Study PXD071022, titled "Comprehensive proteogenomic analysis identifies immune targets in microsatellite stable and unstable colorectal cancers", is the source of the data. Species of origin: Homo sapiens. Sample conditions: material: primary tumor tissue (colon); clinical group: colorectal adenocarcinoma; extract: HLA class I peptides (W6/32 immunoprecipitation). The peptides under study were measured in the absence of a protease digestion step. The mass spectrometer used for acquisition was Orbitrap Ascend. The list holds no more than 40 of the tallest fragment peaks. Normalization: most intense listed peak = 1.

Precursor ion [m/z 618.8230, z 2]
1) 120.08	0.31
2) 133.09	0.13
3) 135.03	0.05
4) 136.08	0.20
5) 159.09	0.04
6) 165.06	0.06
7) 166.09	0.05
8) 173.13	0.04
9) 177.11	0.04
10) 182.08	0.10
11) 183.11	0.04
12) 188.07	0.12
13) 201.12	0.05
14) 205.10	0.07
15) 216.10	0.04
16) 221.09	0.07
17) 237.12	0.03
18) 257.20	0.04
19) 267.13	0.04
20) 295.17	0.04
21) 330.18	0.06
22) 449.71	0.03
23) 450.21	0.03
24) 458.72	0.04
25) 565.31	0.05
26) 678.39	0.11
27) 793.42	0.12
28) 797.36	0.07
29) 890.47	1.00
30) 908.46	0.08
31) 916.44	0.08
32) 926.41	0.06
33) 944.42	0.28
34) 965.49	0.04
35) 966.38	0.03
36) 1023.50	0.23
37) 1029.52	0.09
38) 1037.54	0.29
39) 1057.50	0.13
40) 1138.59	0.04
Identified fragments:
159.09	immonium W
205.10	y1
565.31	b5
678.39	b6
793.42	b7
890.47	b8
908.46	y8-NH3
Top candidate: DPVRPIDPAAW
Certainty: confident
Also possible: none in contention
Modifications: none
Formula: C57H85N15O16
Calculated mass: 1235.6299 Da
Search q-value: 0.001
Measured neutral mass: 1235.631 Da